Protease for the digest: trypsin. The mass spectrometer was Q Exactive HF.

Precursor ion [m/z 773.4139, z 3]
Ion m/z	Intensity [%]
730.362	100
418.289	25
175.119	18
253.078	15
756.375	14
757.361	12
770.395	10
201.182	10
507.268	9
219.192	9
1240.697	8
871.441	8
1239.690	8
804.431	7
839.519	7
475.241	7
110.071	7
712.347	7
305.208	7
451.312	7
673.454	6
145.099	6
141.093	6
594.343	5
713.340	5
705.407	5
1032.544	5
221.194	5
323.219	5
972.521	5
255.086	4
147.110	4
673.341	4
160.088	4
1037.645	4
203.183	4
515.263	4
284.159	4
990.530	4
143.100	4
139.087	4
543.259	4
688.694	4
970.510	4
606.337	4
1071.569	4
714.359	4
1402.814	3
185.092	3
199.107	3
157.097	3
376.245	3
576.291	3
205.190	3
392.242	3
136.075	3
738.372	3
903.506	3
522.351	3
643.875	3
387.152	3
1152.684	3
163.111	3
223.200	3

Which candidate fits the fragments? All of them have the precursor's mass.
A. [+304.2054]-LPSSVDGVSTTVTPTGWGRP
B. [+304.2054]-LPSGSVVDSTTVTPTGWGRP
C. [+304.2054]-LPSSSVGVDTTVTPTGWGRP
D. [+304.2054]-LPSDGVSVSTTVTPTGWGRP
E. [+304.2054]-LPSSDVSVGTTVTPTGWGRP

Option E, [+304.2054]-LPSSDVSVGTTVTPTGWGRP. Compare the matched b and y ions: 8 for A, 7 for B, 7 for C, 7 for D and 10 for E.

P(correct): 99%
Assigned peaks:
b1 418.289
y4 515.263
y6 673.341
y7 770.395
b5 804.431
y8 871.441
b6 903.506
y9 970.510
b7-18 972.521
b7 990.530
y10 1071.569